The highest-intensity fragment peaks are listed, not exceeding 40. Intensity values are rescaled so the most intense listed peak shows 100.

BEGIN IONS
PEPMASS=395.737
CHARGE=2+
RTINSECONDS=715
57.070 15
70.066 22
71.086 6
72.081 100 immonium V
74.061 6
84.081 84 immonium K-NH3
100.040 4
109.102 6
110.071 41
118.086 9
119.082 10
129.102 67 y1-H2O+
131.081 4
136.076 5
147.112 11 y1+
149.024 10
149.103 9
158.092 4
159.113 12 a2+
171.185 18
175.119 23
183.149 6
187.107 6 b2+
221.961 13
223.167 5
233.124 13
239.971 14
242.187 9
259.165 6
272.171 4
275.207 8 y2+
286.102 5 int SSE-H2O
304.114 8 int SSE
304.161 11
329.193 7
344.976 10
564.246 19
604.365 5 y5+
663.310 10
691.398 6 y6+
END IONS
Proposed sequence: VSSELKK
Assignment confidence: very likely, 95%
Chemical formula: C34H63N9O12 | Calculated monoisotopic mass: 789.4596 Da | Explained intensity: 49% | Backbone bonds with an ion: 4 of 6 | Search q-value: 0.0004 | Organism: Schistosoma mansoni | Precursor neutral mass: 789.459 Da

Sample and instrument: Derived from Schistosoma mansoni. Protease used: trypsin.